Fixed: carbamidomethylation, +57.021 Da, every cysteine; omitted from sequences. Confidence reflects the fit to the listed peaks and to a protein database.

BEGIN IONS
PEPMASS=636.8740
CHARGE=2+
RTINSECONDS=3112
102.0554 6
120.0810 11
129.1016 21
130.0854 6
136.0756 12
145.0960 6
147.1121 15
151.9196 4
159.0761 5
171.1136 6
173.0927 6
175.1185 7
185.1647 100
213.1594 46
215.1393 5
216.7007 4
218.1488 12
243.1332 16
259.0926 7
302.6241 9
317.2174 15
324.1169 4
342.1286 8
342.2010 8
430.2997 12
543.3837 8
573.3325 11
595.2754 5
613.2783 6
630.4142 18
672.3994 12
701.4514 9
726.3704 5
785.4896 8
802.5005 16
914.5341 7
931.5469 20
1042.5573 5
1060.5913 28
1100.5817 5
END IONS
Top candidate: VLEETASLIVAK
Probability correct: 99%
PTMs: none
Molecular formula: C57H101N13O19
Theoretical neutral mass: 1271.7337 Da
Precursor mass error: -0.2 ppm
Cleavages seen: 10 of 11
Order not fixed by the main ion series: V1-L2
Annotation: 147.1121: y(1); 218.1488: y(2); 317.2174: y(3); 430.2997: y(4); 543.3837: y(5); 630.4142: y(6); 701.4514: y(7); 802.5005: y(8); 931.5469: y(9); 1060.5913: y(10); 213.1594: b(2); 342.2010: b(3); 129.1016: y(1)-H2O; 130.0854: y(1)-NH3; 185.1647: a(2); 145.0960: internal TA-CO; 159.0761: internal AS; 171.1136: internal VA; 173.0927: internal TA; 215.1393: internal LE-CO; 243.1332: internal LE; 259.0926: internal EE; 102.0554: immonium E

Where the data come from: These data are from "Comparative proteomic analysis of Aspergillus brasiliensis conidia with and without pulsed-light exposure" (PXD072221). In terms of species, the sample is from Aspergillus brasiliensis CBS 101740. The sample: strain: CBS 101740; material: conidia; treatment: pulsed light; dose: 1.24 J/cm2. enzyme=trypsin. Acquired on Q Exactive HF.